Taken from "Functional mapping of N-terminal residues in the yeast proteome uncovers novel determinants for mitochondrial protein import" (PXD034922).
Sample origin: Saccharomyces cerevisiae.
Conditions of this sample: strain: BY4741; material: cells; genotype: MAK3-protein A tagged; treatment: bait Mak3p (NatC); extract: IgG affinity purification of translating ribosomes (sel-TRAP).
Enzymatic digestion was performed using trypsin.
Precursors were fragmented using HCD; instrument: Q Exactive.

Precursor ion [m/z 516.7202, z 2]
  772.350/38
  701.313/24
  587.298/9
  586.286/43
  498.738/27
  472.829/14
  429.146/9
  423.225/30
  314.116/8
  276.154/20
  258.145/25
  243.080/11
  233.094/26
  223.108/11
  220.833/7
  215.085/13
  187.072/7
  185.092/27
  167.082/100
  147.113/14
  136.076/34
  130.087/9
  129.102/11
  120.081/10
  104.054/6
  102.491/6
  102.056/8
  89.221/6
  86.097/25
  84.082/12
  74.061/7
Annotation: y4 = 586.286 | y6 = 772.350 | Y immonium = 136.076 | y3 = 423.225 | a2 = 233.094 | y2-H2O = 258.145 | y5 = 701.313 | y2 = 276.154 | y1 = 147.113 | K-NH3 immonium = 84.082 | b2-H2O = 243.080 | y1-H2O = 129.102 | F immonium = 120.081 | b4-H2O = 429.146 | y1-NH3 = 130.087 | b3-H2O = 314.116 | a1 = 102.056 | AD internal = 187.072 | M immonium = 104.054
Peptide call: EMADYFEK
Estimated probability: 99%
Runners-up: none found
Modifications: none; Calculated monoisotopic mass: 1031.4270 Da; Matched intensity: 58%; Bond coverage: 6 of 7; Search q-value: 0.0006; From protein: RNA annealing protein YRA1 (YRA1, Q12159); Location: 218-225; Species: Saccharomyces cerevisiae